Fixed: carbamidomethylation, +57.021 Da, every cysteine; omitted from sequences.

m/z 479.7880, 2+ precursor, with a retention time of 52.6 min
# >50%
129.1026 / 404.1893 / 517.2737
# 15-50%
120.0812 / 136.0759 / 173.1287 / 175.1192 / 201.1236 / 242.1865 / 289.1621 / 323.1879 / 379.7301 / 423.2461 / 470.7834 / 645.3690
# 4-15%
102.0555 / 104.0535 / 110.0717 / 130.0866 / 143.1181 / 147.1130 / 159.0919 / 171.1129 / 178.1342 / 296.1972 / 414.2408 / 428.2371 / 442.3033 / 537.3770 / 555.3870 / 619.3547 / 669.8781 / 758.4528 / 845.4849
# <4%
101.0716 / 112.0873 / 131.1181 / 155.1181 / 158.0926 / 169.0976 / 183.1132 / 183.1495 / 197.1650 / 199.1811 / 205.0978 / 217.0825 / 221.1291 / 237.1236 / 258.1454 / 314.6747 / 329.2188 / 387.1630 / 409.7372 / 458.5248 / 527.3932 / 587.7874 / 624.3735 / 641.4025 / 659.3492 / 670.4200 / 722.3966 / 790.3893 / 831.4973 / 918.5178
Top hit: LSLKLN(+0.98)GGR
Conf.: 0.99
Mods: deamidation on N6; Precursor mass error: +0.7 ppm; Explained intensity: 64%; Cleavages seen: 7 of 8; Precursor neutral mass: 957.561 Da; Residues whose order the peaks leave open: none
Peak annotations:
imm R-NH3 112.0873
y_1-NH3 158.0926
a_2 173.1287
y_1 175.1192
b_2-H2O 183.1132
b_2 201.1236
int. LK 242.1865
y_3 289.1621
b_3-H2O 296.1972
y_6-NH3^2+ 314.6747
y_6^2+ 323.1879
int. SLK 329.2188
y_7^2+ 379.7301
y_4-NH3 387.1630
y_4 404.1893
y_8-H2O^2+ 414.2408
y_8^2+ 423.2461
b_4 442.3033
precursor-H2O^2+ 470.7834
y_5 517.2737
a_5 527.3932
b_5-H2O 537.3770
b_5 555.3870
y_6 645.3690
b_6 670.4200
y_7 758.4528
y_8 845.4849

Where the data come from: The biological source of the sample is Homo sapiens. Recorded for this sample: strain: K562; material: nuclear fraction; extract: total protein; method: nanoLC-MS/MS Q Exactive Plus, data-dependent. Protease for the digest: trypsin. Peptides were fragmented with HCD.